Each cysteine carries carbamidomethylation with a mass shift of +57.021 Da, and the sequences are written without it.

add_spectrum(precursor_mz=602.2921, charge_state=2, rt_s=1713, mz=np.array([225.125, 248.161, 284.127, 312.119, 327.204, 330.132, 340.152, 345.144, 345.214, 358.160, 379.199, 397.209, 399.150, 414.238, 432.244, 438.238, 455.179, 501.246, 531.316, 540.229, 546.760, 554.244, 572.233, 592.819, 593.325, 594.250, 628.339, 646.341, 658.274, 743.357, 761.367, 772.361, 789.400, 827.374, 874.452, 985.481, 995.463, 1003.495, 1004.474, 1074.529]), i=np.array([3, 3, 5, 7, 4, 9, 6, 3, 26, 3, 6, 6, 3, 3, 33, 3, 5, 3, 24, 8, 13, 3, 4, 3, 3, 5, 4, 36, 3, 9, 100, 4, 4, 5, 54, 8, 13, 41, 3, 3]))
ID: EAELDDVSPTK - 99%
Mods: none; Monoisotopic mass: 1202.5667 Da; Bond coverage: 9 of 10; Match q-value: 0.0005; Neutral mass: 1202.570 Da; Order not fixed by the main ion series: T10-K11
Ions assigned: y7 at 761.367 | y8 at 874.452 | y9 at 1003.495 | y6 at 646.341 | y4 at 432.244 | y3 at 345.214 | y5 at 531.316 | y7-H2O at 743.357 | b3 at 330.132 | y9-H2O at 985.481 | b5-H2O at 540.229 | b3-H2O at 312.119 | internal-ELD-H2O at 340.152 | y3-H2O at 327.204 | y2 at 248.161 | y4-H2O at 414.238 | internal-ELD at 358.160 | y10 at 1074.529

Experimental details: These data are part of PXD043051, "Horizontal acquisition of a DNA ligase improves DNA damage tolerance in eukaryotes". Sampled organism(s): Adineta vaga. The sample: material: whole animal soluble protein extract. Cleavage enzyme: trypsin. Run on timsTOF Pro.